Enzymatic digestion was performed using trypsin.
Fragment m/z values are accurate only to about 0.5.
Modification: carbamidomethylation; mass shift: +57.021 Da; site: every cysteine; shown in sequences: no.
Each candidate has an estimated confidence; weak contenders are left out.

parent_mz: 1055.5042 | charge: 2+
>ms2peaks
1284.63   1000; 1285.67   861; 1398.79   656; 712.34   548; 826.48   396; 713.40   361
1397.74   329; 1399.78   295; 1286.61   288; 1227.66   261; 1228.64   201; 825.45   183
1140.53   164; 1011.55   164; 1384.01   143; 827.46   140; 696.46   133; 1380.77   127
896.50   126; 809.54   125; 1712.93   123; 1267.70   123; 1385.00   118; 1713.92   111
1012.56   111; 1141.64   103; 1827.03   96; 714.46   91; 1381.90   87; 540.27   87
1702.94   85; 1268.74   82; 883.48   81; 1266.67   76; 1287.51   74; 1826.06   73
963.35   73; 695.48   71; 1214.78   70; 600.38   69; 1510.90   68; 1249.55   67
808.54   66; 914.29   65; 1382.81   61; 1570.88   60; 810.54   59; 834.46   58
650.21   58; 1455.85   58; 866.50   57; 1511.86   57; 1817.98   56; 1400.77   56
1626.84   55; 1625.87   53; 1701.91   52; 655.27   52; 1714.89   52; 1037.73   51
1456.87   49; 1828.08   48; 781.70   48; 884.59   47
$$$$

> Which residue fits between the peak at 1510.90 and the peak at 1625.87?
gap=114.97; residue=aspartate (D); residue mass=115.03

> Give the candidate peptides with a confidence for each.
NAVLSDILGSEDALGDMDFK
Probability: 0.99
Close rivals: none

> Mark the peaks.
540.27 [y(4)]; 600.38 [b(6)]; 655.27 [y(5)]; 695.48 [b(7)-H2O]; 696.46 [b(7)-NH3]; 712.34 [y(6)]; 808.54 [b(8)-H2O]; 809.54 [b(8)-NH3]; 810.54 [b(8)-NH3 M+1]; 825.45 [y(7)]; 826.48 [b(8)]; 827.46 [b(8) M+1]; 866.50 [b(9)-NH3]; 883.48 [b(9)]; 884.59 [b(9) M+1]; 896.50 [y(8)]; 1011.55 [y(9)]; 1012.56 [y(9) M+1]; 1140.53 [y(10)]; 1141.64 [y(10) M+1]; 1214.78 [b(12)]; 1227.66 [y(11)]; 1228.64 [y(11) M+1]; 1266.67 [y(12)-H2O]; 1267.70 [b(13)-H2O]; 1268.74 [b(13)-H2O M+1]; 1284.63 [y(12)]; 1380.77 [b(14)-H2O]; 1381.90 [b(14)-H2O M+1]; 1397.74 [y(13)]; 1398.79 [b(14)]; 1399.78 [b(14) M+1]; 1455.85 [b(15)]; 1456.87 [b(15) M+1]; 1510.90 [y(14)]; 1511.86 [y(14) M+1]; 1570.88 [b(16)]; 1625.87 [y(15)]; 1626.84 [y(15) M+1]; 1701.91 [b(17)]; 1712.93 [y(16)]; 1713.92 [y(16) M+1]; 1826.06 [y(17)]; 1827.03 [y(17) M+1]

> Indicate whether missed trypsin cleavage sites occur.
Count: 0.

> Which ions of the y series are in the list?
y4, y5, y6, y7, y8, y9, y10, y11, y12, y13, y14, y15, y16 and y17.

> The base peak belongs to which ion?
It is y(12) at m/z 1284.63: the last 12 residues (GSEDALGDMDFK), charge 1+.